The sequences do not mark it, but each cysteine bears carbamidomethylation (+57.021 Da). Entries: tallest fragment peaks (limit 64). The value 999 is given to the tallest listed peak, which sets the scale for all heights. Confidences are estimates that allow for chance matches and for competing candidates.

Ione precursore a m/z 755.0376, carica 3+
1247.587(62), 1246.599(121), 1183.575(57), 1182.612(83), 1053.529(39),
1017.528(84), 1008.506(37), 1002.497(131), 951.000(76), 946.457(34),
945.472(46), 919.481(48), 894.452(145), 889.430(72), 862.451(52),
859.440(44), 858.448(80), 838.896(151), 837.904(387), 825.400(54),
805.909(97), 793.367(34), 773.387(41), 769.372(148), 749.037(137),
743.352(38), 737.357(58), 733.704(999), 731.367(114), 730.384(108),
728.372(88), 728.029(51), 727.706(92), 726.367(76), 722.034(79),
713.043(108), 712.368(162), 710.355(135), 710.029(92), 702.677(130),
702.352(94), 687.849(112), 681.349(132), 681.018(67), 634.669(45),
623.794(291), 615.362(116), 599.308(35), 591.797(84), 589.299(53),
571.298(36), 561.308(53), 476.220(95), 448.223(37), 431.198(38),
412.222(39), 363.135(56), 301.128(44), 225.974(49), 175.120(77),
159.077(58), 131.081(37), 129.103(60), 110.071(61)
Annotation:
175.120	y1+
615.362	y5+
730.384	y6+
858.448	y7+
945.472	y8+
1002.497	y9+
1246.599	y11+
623.794	y11++
687.849	y12++
769.372	y13++
837.904	y14++
894.452	y15++
951.000	y16++
702.352	y18+++
731.367	y19+++
159.077	b2+
363.135	b4+
476.220	b5+
589.299	b6+
726.367	b7+
889.430	b8+
1017.528	b9+
712.368	y6-H2O+
591.797	y11-CH4SO++
805.909	y14-CH4SO++
862.451	y15-CH4SO++
412.222	b5-CH4SO+
571.298	b6-H2O+
131.081	a2+
448.223	a5+
561.308	a6+
733.704	prec-CH4SO+++
749.037	prec-H2O+++
110.071	imm(H)
Possible identities:
  ASGM[Oxidation]LLHYKPM[Oxidation]GSQDAQQLR | 99%
Share of listed intensity explained: 68%
Cleavages seen: 14 of 19
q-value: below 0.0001

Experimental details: The sample analysed here came from Scophthalmus maximus. Experimental condition: material: liver lipid droplets; time: 48 hours post-injection; treatment: PBS injection (control). The enzyme used for digestion was trypsin. The fragmentation method was HCD, and the measurements were made on Q Exactive HF.